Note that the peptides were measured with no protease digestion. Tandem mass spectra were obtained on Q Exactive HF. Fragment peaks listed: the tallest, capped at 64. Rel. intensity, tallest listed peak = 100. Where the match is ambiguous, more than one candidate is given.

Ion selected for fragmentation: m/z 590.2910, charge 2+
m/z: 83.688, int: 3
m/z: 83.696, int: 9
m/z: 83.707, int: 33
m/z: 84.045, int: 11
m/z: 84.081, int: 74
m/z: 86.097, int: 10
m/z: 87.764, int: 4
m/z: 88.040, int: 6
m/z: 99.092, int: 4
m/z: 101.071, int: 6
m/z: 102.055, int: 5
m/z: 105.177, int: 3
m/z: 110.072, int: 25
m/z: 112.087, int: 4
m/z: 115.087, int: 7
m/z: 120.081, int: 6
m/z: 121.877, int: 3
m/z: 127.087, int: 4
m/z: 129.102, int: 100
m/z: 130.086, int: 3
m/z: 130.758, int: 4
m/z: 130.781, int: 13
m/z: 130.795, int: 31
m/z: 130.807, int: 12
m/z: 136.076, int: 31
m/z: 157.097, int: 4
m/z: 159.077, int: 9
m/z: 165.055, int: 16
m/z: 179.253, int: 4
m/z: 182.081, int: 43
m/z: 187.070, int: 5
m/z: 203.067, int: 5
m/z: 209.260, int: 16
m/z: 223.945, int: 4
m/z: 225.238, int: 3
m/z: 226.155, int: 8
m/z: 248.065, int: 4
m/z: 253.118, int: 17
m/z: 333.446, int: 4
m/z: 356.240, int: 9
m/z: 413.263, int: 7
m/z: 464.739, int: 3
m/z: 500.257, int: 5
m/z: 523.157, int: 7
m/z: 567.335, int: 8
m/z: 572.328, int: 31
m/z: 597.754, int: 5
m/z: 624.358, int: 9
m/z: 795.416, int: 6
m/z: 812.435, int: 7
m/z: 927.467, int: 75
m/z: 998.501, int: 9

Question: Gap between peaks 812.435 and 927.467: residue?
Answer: The interval measures 115.032 and matches aspartate (D), residue mass 115.027.

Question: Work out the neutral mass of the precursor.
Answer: 1178.567 Da. Working: subtract the proton mass 1.00728 from the m/z, then multiply by 2.

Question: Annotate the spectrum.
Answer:
y1 182.081
y2 253.118
b3 356.240
b4 413.263
b6 567.335
b7 624.358
b9 812.435
b10 927.467
b11 998.501
b9-NH3 795.416
imm. K-NH3 84.081
imm. D 88.040
imm. R-NH3 112.087
imm. Y 136.076

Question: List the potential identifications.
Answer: RAKGPGGTSDAY
Estimated confidence: confident
Not ruled out: nothing close

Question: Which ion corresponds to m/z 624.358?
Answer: The peak at m/z 624.358 belongs to b7, i.e. the first 7 residues (RAKGPGG), charge 1+.

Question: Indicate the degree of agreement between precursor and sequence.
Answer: The m/z should be 590.2913 in theory, so the error is -0.5 ppm.

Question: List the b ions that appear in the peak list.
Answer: b3, b4, b6, b7, b9, b10 and b11.